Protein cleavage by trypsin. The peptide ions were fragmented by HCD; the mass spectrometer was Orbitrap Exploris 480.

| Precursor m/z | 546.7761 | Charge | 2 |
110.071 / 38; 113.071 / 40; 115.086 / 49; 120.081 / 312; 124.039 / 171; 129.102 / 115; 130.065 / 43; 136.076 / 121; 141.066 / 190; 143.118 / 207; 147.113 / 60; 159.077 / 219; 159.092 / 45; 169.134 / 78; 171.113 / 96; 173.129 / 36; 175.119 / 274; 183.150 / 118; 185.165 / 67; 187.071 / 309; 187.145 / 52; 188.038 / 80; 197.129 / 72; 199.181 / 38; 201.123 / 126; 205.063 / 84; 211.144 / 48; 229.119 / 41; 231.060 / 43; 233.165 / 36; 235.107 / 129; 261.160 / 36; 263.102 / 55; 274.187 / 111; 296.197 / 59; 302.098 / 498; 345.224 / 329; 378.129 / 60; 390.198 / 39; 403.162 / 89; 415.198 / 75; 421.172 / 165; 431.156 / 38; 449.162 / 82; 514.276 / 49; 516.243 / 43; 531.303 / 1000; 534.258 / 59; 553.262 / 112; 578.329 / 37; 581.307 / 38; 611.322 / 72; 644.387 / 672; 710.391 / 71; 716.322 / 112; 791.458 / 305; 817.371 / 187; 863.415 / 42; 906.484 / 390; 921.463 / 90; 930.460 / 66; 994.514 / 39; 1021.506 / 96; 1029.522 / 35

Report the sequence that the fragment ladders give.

For the precursor at m/z 546.7761 in charge state 2+, the neutral mass is 1091.538 Da.

The y ladder begins at 19.018 (water plus a proton) and is read from the C-terminus:
y1 175.119: +156.101 = R
y2 274.187: +99.068 = V
y3 345.224: +71.037 = A
y4 531.303: +186.079 = W
y5 644.387: +113.084 = L/I
y6 791.458: +147.071 = F
y7 906.484: +115.026 = D
y8 1021.506: +115.022 = D
Subtracting the last y ion from MH+: 71.04 = A

b series, read from the N-terminus, beginning at a proton (1.007):
b? 187.071: +186.064 = perhaps W, or A + D, or E + G (order unknown)
b? 302.098: +115.027 = D
b? 449.162: +147.064 = F

The matching peptide is ADDFLWAVR; 1091.540 Da is its calculated mass. The ladders do not distinguish L from I.

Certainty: near certain, 99%
Assigned peaks:
* 531.30 = y4
* 644.39 = y5
* 302.10 = b3
* 906.48 = y7
* 345.22 = y3
* 120.08 = Imm-F
* 187.07 = b2
* 791.46 = y6
* 175.12 = y1
* 159.08 = a2
* 143.12 = int. AV-CO
* 421.17 = a4
* 235.11 = int. DF-CO
* 274.19 = y2
* 171.11 = int. AV
* 1021.51 = y8
* 449.16 = b4
* 378.13 = int. DDF
* 263.10 = int. DF
* 514.28 = y4-NH3
* 159.09 = Imm-W
* 231.06 = int. DD
* 431.16 = b4-H2O
* 233.17 = int. FL-CO
* 261.16 = int. FL
Probably co-isolated: GM[Oxidation]PIPVVITYYQDK (3+, m/z 547.28): y1 147.11, b2 205.06, y3 390.20, b4 415.20, y4 553.26, b6 611.32, b7 710.39, y5 716.32, y6 817.37, y7 930.46, y8 1029.52